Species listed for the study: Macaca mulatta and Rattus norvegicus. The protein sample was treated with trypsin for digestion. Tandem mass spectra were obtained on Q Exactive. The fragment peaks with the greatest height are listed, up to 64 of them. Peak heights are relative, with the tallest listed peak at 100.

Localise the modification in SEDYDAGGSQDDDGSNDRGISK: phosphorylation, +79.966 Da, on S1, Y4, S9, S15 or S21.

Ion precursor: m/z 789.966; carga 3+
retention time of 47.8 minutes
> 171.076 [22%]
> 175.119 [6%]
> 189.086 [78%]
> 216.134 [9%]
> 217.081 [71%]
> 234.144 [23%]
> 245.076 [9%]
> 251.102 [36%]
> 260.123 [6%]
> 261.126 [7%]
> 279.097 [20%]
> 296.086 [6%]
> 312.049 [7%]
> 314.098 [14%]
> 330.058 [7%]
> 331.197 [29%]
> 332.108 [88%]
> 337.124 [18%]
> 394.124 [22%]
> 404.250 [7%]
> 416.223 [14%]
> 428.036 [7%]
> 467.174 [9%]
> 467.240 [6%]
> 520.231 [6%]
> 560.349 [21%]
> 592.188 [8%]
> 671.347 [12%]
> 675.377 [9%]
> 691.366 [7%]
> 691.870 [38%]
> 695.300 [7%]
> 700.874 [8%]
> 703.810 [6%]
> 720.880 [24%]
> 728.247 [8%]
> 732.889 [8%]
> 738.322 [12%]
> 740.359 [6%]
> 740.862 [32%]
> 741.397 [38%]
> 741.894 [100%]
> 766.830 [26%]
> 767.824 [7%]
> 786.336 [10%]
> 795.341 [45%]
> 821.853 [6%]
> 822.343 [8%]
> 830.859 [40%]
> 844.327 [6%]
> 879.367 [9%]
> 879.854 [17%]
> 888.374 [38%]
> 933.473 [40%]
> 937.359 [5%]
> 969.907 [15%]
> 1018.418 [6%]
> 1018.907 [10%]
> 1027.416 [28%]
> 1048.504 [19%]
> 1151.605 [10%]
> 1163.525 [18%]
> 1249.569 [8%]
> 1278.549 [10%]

The site that agrees with y16++ at 844.327, y17++ at 879.854 and y18++ at 937.359 is S9 and not Y4. Checked against y9 at 933.473, y10 at 1048.504 and y11 at 1163.525: S9 fits, no fit for S15. The ions b2 at 217.081, b3 at 332.108 and y17++ at 879.854 fit S9 and not S1. SEDYDAGGS(ph)QDDDGSNDRGISK, modified at S9.

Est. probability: 99%
Assignments:
332.108: b3
189.086: a2
217.081: b2
795.341: y16-H3PO4++
933.473: y9
830.859: y17-H3PO4++
888.374: y18-H3PO4++
251.102: int. DY-CO
1027.416: y20-H3PO4++
766.830: y15-H3PO4++
234.144: y2
394.124: int. DYD
560.349: y5
279.097: int. DY
1048.504: y10
1163.525: y11
879.854: y17++
969.907: y19-H3PO4++
314.098: b3-H2O
738.322: y14-H3PO4++
1278.549: y12
245.076: int. ED
216.134: y2-H2O
675.377: y6
592.188: b5-H2O
695.300: y13-NH3++
404.250: y4
467.240: y9++
844.327: y16++
703.810: y13++
937.359: y18++